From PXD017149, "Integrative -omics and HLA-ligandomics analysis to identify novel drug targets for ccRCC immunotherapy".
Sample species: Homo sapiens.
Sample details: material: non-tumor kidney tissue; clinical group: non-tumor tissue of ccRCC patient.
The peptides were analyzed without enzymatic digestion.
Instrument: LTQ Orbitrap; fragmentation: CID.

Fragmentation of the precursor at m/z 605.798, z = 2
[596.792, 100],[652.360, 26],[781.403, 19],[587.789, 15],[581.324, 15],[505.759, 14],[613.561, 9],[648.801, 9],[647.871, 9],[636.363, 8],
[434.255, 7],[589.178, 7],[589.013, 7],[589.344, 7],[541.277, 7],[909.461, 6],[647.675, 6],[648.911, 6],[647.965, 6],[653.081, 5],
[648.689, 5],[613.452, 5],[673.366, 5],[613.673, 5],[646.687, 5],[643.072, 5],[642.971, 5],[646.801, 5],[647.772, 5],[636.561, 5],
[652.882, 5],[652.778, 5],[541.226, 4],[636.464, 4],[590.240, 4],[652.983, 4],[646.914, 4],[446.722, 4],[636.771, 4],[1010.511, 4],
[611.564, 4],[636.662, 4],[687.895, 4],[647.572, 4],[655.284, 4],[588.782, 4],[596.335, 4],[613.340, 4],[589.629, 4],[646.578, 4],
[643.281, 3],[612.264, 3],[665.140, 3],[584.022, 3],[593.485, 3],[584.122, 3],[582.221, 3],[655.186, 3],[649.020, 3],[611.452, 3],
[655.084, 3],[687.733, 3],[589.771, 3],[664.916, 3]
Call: EATQEAFMKR
Est. probability: 99%
Other contenders: none found
PTMs: none
Share of listed intensity explained: 45%
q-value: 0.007
Protein: Fructose-bisphosphate aldolase B (ALDOB, P05062)
Organism: Homo sapiens
Measured neutral mass: 1209.581 Da
Order taken from the database: M8-R10
Ion assignments: y3+ +MKR (434.255), y4+ +F (581.324), y5+ +A (652.360), y6+ +E (781.403), y7+ +Q (909.461), y8+ +T (1010.511), y8++ (505.759), y9++ +A (541.277), y7-NH3++ (446.722), b5-H2O+ (541.226), b6-H2O+ (612.264), parent-H2O++ (596.792)